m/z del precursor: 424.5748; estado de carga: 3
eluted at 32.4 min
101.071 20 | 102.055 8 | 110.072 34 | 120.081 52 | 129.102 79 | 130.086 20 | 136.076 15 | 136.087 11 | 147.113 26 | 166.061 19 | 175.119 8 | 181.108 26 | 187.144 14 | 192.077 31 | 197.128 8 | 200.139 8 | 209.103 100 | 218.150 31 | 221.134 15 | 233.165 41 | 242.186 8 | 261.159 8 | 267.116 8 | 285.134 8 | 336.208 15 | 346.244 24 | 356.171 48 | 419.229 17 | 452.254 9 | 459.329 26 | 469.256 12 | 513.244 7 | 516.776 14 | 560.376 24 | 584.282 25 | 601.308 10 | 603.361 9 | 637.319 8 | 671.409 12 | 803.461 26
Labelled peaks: 147.113 [y1] | 218.150 [y2] | 346.244 [y3] | 459.329 [y4] | 560.376 [y5] | 803.461 [y7] | 209.103 [b2] | 356.171 [b3] | 469.256 [b4] | 584.282 [b5] | 129.102 [y1-H2O] | 130.086 [y1-NH3] | 200.139 [y2-H2O] | 671.409 [y6-NH3] | 336.208 [y6-NH3^2] | 181.108 [a2] | 233.165 [internal FI-CO] | 242.186 [internal LK] | 261.159 [internal FI] | 285.134 [internal HF] | 513.244 [internal HFID] | 101.071 [immonium Q] | 110.072 [immonium H] | 120.081 [immonium F]
Best candidate: AHFIDQTLKAK (prob. 99%)
Formula: C58H94N16O16; Theoretical neutral mass: 1270.7034 Da; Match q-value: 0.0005; From protein: Plasma protease C1 inhibitor (SERPING1, P05155); Protein's organism: Homo sapiens; Precursor neutral mass: 1270.703 Da

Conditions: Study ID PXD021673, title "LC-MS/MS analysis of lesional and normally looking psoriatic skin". The sample originates from Homo sapiens. The sample: material: healthy skin; clinical group: healthy volunteer. The peptides result from digestion with trypsin. Setup: Q Exactive, HCD.